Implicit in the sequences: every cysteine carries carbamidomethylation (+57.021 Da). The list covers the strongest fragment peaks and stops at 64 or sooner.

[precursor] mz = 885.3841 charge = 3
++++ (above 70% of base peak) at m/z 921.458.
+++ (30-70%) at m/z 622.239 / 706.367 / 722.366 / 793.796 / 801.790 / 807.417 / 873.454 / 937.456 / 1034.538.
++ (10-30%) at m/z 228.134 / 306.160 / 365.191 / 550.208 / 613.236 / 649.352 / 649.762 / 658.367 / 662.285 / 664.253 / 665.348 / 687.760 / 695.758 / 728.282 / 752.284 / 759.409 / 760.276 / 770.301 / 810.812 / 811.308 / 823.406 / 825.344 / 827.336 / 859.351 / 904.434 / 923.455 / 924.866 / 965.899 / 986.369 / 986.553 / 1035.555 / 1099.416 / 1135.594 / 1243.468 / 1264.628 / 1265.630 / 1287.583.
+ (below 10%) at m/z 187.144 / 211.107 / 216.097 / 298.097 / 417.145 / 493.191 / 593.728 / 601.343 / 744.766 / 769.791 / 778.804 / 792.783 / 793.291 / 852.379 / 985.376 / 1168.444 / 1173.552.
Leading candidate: VQHCHYCGGSGM(ox)ETINTGPFVMR
Probability: 0.99
Molecular formula: C110H168N34O35S4; Calculated monoisotopic mass: 2653.1294 Da; Error: +0.4 ppm; Explained intensity: 59%; Organism: Homo sapiens
Ion assignments: 921.458: y8; 622.239: b11^2; 706.367: y6; 1034.538: y9; 801.790: b14-18^2; 807.417: y7; 811.308: b14^2 isotope; 695.758: b12^2; 1135.594: y10; 825.344: b6; 228.134: b2; 613.236: b11-18^2; 649.352: y5; 760.276: b13^2; 662.285: b5; 810.812: b14^2; 1243.468: b11; 365.191: b3; 1099.416: b9; 1035.555: y9 isotope; 904.434: y8-17; 306.160: y2; 550.208: b9^2; 1265.630: y11 isotope; 1264.628: y11; 216.097: int. NT; 1168.444: b10-18; 211.107: b2-17; 593.728: b10^2; 985.376: b7; 298.097: int. HC; 493.191: b7^2

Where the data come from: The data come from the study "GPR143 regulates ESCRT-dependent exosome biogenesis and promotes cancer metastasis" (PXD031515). The specimen is from Homo sapiens. Data were collected on Q Exactive.